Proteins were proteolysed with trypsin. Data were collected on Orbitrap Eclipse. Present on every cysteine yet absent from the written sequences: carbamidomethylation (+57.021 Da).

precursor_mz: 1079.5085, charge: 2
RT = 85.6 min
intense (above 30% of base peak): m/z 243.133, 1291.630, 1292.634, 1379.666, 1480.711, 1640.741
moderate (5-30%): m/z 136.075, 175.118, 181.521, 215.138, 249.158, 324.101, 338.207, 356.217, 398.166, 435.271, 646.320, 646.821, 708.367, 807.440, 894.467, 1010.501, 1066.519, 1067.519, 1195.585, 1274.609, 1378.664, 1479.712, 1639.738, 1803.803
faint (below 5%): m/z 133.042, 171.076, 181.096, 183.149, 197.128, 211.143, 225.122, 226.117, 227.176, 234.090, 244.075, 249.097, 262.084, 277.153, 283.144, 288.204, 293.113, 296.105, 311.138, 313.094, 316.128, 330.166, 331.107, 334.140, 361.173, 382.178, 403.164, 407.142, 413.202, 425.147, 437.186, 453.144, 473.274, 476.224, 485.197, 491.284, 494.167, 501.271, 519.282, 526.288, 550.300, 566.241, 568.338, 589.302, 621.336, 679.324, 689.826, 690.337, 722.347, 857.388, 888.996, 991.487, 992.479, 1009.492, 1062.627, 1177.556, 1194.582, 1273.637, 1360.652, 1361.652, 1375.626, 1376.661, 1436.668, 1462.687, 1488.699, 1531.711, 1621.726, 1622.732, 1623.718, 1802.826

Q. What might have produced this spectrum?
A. ELLYCTSPQGDSVSADFLR
Estimated confidence: 0.99

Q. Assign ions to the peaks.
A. 133.042 is imm. C(cam) | 136.075 is imm. Y | 175.118 is y1 | 215.138 is a2 | 225.122 is b2-H2O | 226.117 is int PQ | 227.176 is int LL | 234.090 is int CT-CO | 243.133 is b2 | 244.075 is int CT-H2O | 249.158 is int LY-CO | 262.084 is int CT | 277.153 is int LY | 288.204 is y2 | 296.105 is int YC-CO | 324.101 is int YC | 334.140 is int ADF | 338.207 is b3-H2O | 356.217 is b3 | 398.166 is int PQGD | 407.142 is int YCT-H2O | 425.147 is int YCT | 435.271 is y3 | 437.186 is int LYC | 485.197 is int PQGDS | 491.284 is a4 | 501.271 is b4-H2O | 519.282 is b4 | 550.300 is y4 | 621.336 is y5 | 646.320 is y12^2+ | 646.821 is y12^2+ M+1 | 679.324 is b5 | 689.826 is y13^2+ | 708.367 is y6 | 807.440 is y7 | 894.467 is y8 | 991.487 is y9-H2O | 992.479 is y9-NH3 | 1009.492 is y9 | 1010.501 is y9 M+1 | 1066.519 is y10 | 1067.519 is y10 M+1 | 1177.556 is y11-NH3 | 1194.582 is y11 | 1195.585 is y11 M+1 | 1273.637 is y12-H2O | 1274.609 is y12-NH3 | 1291.630 is y12 | 1292.634 is y12 M+1 | 1360.652 is y13-H2O | 1361.652 is y13-NH3 | 1378.664 is y13 | 1462.687 is y14-NH3 | 1479.712 is y14 | 1621.726 is y15-H2O | 1622.732 is y15-NH3 | 1639.738 is y15 | 1802.826 is y16

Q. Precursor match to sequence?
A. m/z (calc) = 1079.5097; error = -1.1 ppm.

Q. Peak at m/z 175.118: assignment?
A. m/z 175.118 represents y1, namely the last residue (R), charge 1+.

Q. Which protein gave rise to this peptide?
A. Uncharacterized protein (TGME49_286600, S8FBH9), residues 102 to 120.